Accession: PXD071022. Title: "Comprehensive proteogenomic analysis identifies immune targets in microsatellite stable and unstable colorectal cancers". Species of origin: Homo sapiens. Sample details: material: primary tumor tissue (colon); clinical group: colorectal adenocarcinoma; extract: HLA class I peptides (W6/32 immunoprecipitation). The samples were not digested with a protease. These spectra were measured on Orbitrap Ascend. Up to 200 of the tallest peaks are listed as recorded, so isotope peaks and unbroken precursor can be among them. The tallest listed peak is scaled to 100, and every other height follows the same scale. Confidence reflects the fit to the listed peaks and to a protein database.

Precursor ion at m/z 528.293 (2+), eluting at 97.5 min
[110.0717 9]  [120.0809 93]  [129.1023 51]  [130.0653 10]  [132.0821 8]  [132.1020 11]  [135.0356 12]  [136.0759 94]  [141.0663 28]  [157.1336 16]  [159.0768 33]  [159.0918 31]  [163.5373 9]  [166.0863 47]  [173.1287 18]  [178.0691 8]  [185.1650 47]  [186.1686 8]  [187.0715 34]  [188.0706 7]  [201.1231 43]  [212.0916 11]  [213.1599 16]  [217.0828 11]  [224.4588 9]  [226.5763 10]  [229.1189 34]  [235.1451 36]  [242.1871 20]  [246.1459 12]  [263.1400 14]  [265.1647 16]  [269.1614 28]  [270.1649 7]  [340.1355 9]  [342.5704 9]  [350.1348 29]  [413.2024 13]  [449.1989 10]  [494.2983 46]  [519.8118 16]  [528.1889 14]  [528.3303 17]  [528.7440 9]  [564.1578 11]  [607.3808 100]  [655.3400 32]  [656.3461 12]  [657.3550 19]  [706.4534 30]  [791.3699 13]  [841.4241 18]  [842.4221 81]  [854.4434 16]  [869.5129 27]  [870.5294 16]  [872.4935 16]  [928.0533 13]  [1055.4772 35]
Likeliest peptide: GEYVIKSLF
Chance of being right: 0.60
Other candidates: GEYVLKSLF, 0.40
These differ only by I and L, which have the same mass.
Peak annotations, taking the likeliest candidate: 607.38 = y5+, 136.08 = imm. Y, 120.08 = imm. F, 166.09 = y1+, 185.17 = internal VI-CO, 494.30 = y4+, 201.12 = internal SL, 235.15 = internal YV-CO, 187.07 = b2+, 159.08 = a2+, 706.45 = y6+, 350.13 = b3+, 869.51 = y7+, 242.19 = internal IK, 173.13 = internal SL-CO, 213.16 = internal VI, 872.49 = b8-H2O+, 263.14 = internal YV, 449.20 = b4+, 186.17 = internal VI-CO iso1